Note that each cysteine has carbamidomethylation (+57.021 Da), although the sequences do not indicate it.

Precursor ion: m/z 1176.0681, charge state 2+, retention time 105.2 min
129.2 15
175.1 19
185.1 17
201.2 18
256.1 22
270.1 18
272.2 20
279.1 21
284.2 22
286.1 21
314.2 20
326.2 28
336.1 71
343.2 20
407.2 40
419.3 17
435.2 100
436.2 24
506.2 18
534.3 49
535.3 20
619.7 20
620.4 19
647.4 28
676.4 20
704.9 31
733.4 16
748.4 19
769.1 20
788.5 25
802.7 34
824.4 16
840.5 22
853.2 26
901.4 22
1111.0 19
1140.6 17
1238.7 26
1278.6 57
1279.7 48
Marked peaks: 175.1 = y1, 824.4 = y6, 1278.6 = y10, 802.7 = y13 2+, 853.2 = y14 2+, 279.1 = b2, 336.1 = b3, 435.2 = b4, 534.3 = b5, 647.4 = b6, 748.4 = b7, 272.2 = y2-H2O, 407.2 = a4, 506.2 = a5, 436.2 = b4 isotope, 535.3 = b5 isotope, 1279.7 = y10 isotope
ID: DYGVVITPIDPEIDEYEIDR (90%)
Modified residues: none
Calculated monoisotopic mass: 2350.1216 Da
Share of listed intensity explained: 56%
Cleavages seen: 9 of 19
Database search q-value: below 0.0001
Protein's organism: Mycolicibacterium smegmatis
Neutral mass: 2350.122 Da
Order not fixed by the main ion series: D1-Y2, P8-D10, P11-D14, E15-D19

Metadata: The sample was taken from Mycolicibacterium smegmatis. The sample: material: whole cells; medium: Middlebrook 7H9; time: mid-exponential phase (OD600 0.8); genotype: nagA deletion mutant. The protease used was trypsin. The instrument used was Orbitrap Fusion. Expect fragment mass errors of up to 0.5 m/z.